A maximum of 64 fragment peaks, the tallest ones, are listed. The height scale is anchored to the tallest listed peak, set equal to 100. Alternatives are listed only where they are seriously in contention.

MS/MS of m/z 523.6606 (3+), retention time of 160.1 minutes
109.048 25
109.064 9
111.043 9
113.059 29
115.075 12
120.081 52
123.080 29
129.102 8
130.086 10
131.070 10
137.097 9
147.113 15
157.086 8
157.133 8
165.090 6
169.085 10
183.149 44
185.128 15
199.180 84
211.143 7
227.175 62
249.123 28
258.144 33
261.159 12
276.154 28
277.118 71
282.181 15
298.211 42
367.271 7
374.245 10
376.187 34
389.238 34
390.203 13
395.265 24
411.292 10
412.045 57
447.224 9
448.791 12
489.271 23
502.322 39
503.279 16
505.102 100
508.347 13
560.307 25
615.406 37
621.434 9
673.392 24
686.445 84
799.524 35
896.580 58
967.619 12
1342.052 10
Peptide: ILFEVAPLALLIEK (almost certain, 99%)
Chemical formula: C77H129N15O19
Mass error: +0.7 ppm
Backbone bonds with an ion: 12 of 13
Observed mass: 1567.960 Da
Order not shown by the fragments: none
Identified fragments: y1 147.11, y2 276.15, y3 389.24, y4 502.32, y5 615.41, y6 686.45, y7 799.52, y8 896.58, y8^2 448.79, y9 967.62, b2 227.18, b3 374.25, b4 503.28, b6 673.39, y1-18 129.10, y1-17 130.09, y2-18 258.14, a2 199.18, internal LA-28 157.13, internal PL-28 183.15, internal LA 185.13, internal PL 211.14, internal FE-28 249.12, internal LF 261.16, internal FE 277.12, internal APL 282.18, internal LAL 298.21, internal FEV 376.19, internal LFE 390.20, internal PLAL 395.27, internal FEVA 447.22, internal LFEV 489.27, internal PLALL 508.35, internal PLALLI 621.43, imm F 120.08

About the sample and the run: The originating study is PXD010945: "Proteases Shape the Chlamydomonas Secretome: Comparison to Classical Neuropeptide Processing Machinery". Material from Chlamydomonas reinhardtii was analysed. Soluble secretome of mating Chlamydomonas reinhardtii gametes (plus and minus mixed) was analysed to find proteases and cleaved extracellular matrix proteins such as pherophorins. Proteins were fractionated by SDS-PAGE gel slices and identified by LC-MS/MS. Runs are replicate secretome preparations without a comparison between conditions. Sample details: material: soluble secretome of mating gametes; extract: SDS-PAGE gel slice, tryptic digest. Peptides were generated by digestion with trypsin. The instrument was Orbitrap Fusion.